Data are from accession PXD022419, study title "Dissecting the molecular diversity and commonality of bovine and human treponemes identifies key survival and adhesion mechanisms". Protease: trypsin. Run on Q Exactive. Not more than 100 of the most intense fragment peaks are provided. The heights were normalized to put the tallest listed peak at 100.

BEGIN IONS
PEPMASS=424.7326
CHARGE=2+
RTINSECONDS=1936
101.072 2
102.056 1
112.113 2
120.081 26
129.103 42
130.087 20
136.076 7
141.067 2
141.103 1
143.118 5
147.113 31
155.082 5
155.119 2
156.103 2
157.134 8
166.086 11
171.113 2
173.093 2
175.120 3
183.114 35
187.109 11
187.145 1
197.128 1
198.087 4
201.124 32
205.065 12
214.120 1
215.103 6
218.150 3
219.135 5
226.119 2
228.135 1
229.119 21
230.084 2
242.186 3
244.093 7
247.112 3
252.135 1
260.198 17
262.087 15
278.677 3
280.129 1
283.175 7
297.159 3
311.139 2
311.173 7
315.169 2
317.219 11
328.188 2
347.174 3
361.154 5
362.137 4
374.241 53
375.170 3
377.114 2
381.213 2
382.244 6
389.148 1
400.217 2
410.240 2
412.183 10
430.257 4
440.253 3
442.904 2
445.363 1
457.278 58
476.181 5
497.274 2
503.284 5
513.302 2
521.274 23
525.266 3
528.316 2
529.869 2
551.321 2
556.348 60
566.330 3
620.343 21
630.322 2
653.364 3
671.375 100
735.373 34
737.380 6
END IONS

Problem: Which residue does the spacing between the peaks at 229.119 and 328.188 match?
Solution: Delta = 99.069; match: valine (V) (residue mass 99.068).

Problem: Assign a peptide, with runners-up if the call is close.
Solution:
* LDVM[Oxidation]GGLK, high

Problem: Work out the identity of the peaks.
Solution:
129.103  y1-H2O
130.087  y1-NH3
147.113  y1
201.124  a2
228.135  internal GGL
229.119  b2
242.186  y2-H2O
260.198  y2
262.087  internal M[Oxidation]GG
317.219  y3
328.188  b3
361.154  internal VM[Oxidation]GG
362.137  internal DVM[Oxidation]
374.241  y4
375.170  internal M[Oxidation]GGL
457.278  y5-CH4SO
521.274  y5
525.266  b6-CH4SO
556.348  y6-CH4SO
620.343  y6
671.375  y7-CH4SO
735.373  y7

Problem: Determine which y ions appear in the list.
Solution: y1, y2, y3, y4, y5, y6 and y7.

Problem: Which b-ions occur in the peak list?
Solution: b2 and b3.

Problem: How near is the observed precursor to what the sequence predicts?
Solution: Compared with the calculated m/z (424.7309), the error amounts to +3.9 ppm.

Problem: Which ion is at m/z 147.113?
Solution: The ion y1 accounts for m/z 147.113: the last residue (K), charge 1+.